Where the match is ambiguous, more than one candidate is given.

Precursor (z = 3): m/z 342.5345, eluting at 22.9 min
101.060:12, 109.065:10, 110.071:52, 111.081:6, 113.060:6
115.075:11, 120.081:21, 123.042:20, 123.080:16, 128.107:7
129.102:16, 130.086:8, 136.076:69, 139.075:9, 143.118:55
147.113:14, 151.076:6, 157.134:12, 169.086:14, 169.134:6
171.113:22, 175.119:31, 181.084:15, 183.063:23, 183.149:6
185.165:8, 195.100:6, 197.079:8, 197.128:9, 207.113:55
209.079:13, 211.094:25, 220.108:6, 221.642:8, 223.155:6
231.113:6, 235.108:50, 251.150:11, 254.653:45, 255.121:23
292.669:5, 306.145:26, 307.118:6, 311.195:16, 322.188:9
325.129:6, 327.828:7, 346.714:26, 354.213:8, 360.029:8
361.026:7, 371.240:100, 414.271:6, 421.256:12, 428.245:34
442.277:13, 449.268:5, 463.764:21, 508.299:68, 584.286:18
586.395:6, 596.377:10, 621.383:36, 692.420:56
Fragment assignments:
mz,ion
175.119,y1
371.240,y3
508.299,y4
254.653,y4^2+
621.383,y5
311.195,y5^2+
692.420,y6
346.714,y6^2+
428.245,y7^2+
463.764,y8^2+
171.113,b2
354.213,y3-NH3
143.118,a2
169.134,internal PV-CO
197.128,internal PV
207.113,internal AY-CO
223.155,internal LH-CO
235.108,internal AY
251.150,internal LH
306.145,internal AYA
322.188,internal ALH
110.071,H immonium
136.076,Y immonium
Leading candidate: VAYALHPVR
Reliability: secure, 99%
Next best: none close
Chemical formula: C48H76N14O11
Error: -0.1 ppm
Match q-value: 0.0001
Stretches of unproven order: P7-V8

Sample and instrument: The protease used was trypsin. Instrument and fragmentation method: Orbitrap Exploris 480, HCD.